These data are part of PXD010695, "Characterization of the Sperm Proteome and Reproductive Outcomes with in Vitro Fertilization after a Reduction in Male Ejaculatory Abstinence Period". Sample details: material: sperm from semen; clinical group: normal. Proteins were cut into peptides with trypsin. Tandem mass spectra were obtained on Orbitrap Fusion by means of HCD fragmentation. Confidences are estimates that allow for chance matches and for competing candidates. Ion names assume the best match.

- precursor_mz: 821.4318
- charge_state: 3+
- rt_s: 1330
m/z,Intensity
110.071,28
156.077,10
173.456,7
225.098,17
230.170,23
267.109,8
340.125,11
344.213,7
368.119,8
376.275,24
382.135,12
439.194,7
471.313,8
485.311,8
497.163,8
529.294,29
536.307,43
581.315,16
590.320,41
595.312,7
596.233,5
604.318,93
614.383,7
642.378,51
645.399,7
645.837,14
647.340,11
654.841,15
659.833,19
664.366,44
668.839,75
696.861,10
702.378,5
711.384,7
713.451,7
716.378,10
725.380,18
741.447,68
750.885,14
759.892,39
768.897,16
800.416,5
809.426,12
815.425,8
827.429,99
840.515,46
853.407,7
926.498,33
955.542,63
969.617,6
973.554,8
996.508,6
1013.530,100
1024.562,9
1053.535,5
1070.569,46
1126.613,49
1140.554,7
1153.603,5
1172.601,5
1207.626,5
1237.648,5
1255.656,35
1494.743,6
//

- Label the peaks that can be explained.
  y1 +K[+229.1629]	376.275
y2 +C[+57.0215]	536.307
y3 +Q	664.366
y4 +Y	827.429
y5 +V	926.498
y6 +S	1013.530
y7 +I	1126.613
y8 +E	1255.656
y9 2+ +H	696.861
b1 +[+229.1629]-N	344.213
b3 +GQ	529.294
b4 +L	642.378
b5 +V	741.447
b6 +V	840.515
b7 +D	955.542
b8 +N[+0.9840]	1070.569
b9 +H	1207.626
b9 2+	604.318
b10 2+ +E	668.839
b11 2+ +I	725.380
b12 2+ +S	768.897
y3-NH3	647.340
y6-NH3	996.508
y8-H2O	1237.648
b8-NH3	1053.535
b9-H2O 2+	595.312
b10-H2O 2+	659.833
b11-H2O 2+	716.378
b12-H2O 2+	759.892
b13-H2O 2+	809.426
a4	614.383
a5	713.451
p-H2O 3+	815.425
int. HE	267.109
int. DN[+0.9840]H	368.119
int. N[+0.9840]HE	382.135
int. DN[+0.9840]HE	497.163
Imm-H	110.071
whole tag	230.170

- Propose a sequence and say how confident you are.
  [+229.1629]-NGQLVVDN[+0.9840]HEISVYQC[+57.0215]K[+229.1629]
Confidence in the match: near certain

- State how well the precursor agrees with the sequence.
  The m/z calculates to 821.4298, so the error is +2.4 ppm.

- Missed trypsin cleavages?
  Count: 0.

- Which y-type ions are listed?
  y1, y2, y3, y4, y5, y6, y7, y8 and y9.

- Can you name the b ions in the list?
  b1, b3, b4, b5, b6, b7, b8, b9, b10, b11 and b12.